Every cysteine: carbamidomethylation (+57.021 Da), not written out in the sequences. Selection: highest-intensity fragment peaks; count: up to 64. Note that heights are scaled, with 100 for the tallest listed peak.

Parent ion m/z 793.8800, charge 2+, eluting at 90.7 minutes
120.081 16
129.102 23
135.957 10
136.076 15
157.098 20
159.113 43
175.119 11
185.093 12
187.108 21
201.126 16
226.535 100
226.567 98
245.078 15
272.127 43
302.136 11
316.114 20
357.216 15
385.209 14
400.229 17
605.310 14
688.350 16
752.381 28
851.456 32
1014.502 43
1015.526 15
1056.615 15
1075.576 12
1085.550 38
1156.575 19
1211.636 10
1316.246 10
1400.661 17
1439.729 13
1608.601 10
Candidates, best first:
  SVDEAAYVFGLMER (very strong, 99%)
Calculated monoisotopic mass: 1585.7446 Da
Share of listed intensity explained: 46%
Bond coverage: 9 of 13
Protein: Class II aldolase/adducin N-terminal domain-containing protein (FOMPIDRAFT_128521, S8FCY2)
Measured neutral mass: 1585.745 Da
Peak assignments: 120.081 Imm-F, 136.076 Imm-Y, 159.113 a2, 175.119 y1, 187.108 b2, 272.127 internal EAA, 302.136 b3, 316.114 internal DEA, 605.310 y5, 752.381 y6, 851.456 y7, 1014.502 y8, 1085.550 y9, 1156.575 y10, 1400.661 y12

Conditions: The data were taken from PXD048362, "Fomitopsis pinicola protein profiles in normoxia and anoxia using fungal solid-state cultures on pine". Species of origin: Fomitopsis pinicola. Digest: trypsin. Mass spectrometer: Orbitrap Exploris 480.